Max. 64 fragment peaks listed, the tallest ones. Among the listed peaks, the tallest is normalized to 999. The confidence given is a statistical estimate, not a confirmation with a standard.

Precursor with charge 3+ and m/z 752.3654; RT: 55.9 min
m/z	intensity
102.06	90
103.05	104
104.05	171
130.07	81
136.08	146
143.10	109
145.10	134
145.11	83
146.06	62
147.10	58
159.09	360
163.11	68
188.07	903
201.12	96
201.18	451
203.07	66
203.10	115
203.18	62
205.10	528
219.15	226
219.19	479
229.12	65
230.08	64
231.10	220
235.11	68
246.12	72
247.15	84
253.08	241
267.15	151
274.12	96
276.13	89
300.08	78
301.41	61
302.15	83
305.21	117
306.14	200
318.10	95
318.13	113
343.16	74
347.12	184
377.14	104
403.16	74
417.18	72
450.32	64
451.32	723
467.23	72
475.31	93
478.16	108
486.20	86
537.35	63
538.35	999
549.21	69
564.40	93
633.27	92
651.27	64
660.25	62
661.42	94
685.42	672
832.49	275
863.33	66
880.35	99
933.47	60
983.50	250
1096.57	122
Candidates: {"TESWFNDIDSDLFFSK[iTRAQ8plex]": 0.99}
Chemical formula: C97[13C]7H147N22[15N]O33 | Intensity explained: 38% | Bonds covered: 8 of 15 | Protein match: Pleckstrin domain-containing family O member 1 (C7M84_016514, A0A423SMM7) | Residues: 378-393 | Stretches of unproven order: T1-E2, W4-F5, N6-D7, I8-L12
Annotation: 102.06 = immonium E; 159.09 = immonium W; 203.10 = a2; 231.10 = b2; 305.21 = tag ion; 318.13 = b3; 343.16 = int NDI; 377.14 = int FND; 451.32 = y1; 486.20 = b4-H2O; 538.35 = y2; 633.27 = b5-H2O; 651.27 = b5; 685.42 = y3; 832.49 = y4; 880.35 = b7

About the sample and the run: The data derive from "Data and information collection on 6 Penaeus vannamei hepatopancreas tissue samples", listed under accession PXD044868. The sample was obtained from Penaeus vannamei. Proteolytic enzyme: trypsin. Instrument for these spectra: Q Exactive HF.